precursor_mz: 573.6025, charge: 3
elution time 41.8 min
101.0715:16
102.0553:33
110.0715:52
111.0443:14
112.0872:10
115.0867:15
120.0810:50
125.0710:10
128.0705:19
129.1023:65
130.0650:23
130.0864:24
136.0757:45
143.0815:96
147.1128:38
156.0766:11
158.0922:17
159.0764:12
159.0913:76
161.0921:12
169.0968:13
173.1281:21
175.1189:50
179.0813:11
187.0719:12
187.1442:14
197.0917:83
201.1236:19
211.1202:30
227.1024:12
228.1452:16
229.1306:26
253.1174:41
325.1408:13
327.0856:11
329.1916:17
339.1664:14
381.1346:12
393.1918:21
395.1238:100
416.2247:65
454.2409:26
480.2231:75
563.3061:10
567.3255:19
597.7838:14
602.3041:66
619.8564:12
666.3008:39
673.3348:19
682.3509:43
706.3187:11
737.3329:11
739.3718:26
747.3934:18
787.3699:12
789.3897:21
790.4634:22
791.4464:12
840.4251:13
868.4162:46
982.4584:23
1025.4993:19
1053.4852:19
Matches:
- ARPELDGENAWSAM[Oxidation]R - near certain, 99%
PTMs: oxidation on M14
Formula: C71H111N23O25S
Theoretical neutral mass: 1717.7842 Da
Bond coverage: 11 of 14
Peak assignments:
Imm-E: 102.0553
Imm-R-NH3: 112.0872
y(1)-NH3: 158.0922
Imm-W: 159.0913
y(1): 175.1189
b(2)-NH3: 211.1202
b(2): 228.1452
y(5)-NH3(2+): 325.1408
y(3)-CH4SO: 329.1916
y(3): 393.1918
y(4)-CH4SO: 416.2247
b(4): 454.2409
y(4): 480.2231
b(5): 567.3255
y(5)-CH4SO: 602.3041
y(5): 666.3008
b(6): 682.3509
y(6): 737.3329
b(7): 739.3718
a(8): 840.4251
b(8): 868.4162
b(9): 982.4584
a(10): 1025.4993
b(10): 1053.4852

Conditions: Sample species: Drosophila melanogaster. Proteins were digested with trypsin. Instrument: Q Exactive, HCD.